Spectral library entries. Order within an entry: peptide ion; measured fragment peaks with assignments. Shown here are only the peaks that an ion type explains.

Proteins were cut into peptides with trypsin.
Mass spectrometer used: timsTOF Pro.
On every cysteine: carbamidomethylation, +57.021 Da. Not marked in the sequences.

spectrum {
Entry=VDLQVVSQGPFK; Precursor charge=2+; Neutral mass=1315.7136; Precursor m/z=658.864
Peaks
mz:391.231; y:1407; label:y3
mz:439.221; y:374; label:b4-NH3
mz:448.254; y:3552; label:y4
mz:456.243; y:2103; label:b4
mz:486.267; y:1133; label:y9-H2O++
mz:551.819; y:631; label:y10++
mz:555.315; y:771; label:b5
mz:576.315; y:958; label:y5
mz:650.339; y:689; label:p-NH3++
mz:663.344; y:8262; label:y6
mz:762.413; y:10000; label:y7
mz:861.481; y:6846; label:y8
mz:972.516; y:4287; label:y9-NH3
mz:989.535; y:2898; label:y9
mz:1102.626; y:578; label:y10
}
Estimated confidence: 0.99

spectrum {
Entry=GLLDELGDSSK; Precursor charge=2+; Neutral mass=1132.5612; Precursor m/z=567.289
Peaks
mz:245.079; y:626; label:DE internal
mz:321.177; y:2244; label:y3
mz:436.210; y:584; label:y4
mz:493.224; y:7476; label:y5
mz:588.296; y:971; label:y6-H2O
mz:606.305; y:5542; label:y6
mz:717.343; y:657; label:y7-H2O
mz:735.354; y:6699; label:y7
mz:832.370; y:1284; label:y8-H2O
mz:850.377; y:10000; label:y8
mz:945.445; y:574; label:y9-H2O
mz:963.463; y:2798; label:y9
mz:964.468; y:2891; label:y9 isotope
}
Estimated confidence: 0.99

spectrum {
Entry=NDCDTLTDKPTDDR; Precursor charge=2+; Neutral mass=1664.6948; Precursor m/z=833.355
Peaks
mz:290.144; y:168; label:y2
mz:505.137; y:154; label:b4
mz:588.166; y:176; label:b5-H2O
mz:603.273; y:920; label:y5
mz:606.180; y:320; label:b5
mz:719.272; y:111; label:b6
mz:731.367; y:581; label:y6
mz:820.316; y:124; label:b7
mz:846.394; y:150; label:y7
mz:935.337; y:139; label:b8
mz:947.437; y:461; label:y8
mz:1060.521; y:186; label:y9
mz:1276.599; y:229; label:y11
mz:1436.628; y:843; label:y12
mz:1551.656; y:113; label:y13
mz:1665.700; y:10000; label:p
}
Estimated confidence: 0.99

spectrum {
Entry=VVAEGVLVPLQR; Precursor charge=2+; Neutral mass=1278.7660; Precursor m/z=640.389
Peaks
mz:339.202; y:1033; label:PLQ internal
mz:357.179; y:495; label:VAEG internal
mz:456.242; y:577; label:b5
mz:496.286; y:2264; label:y4-NH3
mz:513.313; y:7866; label:y4
mz:555.315; y:429; label:b6
mz:595.354; y:418; label:y5-NH3
mz:612.382; y:4761; label:y5
mz:668.392; y:412; label:b7
mz:725.465; y:8442; label:y6
mz:824.527; y:1539; label:y7
mz:881.553; y:10000; label:y8
mz:992.594; y:1155; label:y9-H2O
mz:1010.594; y:2810; label:y9
mz:1081.634; y:5596; label:y10
}
Estimated confidence: 0.99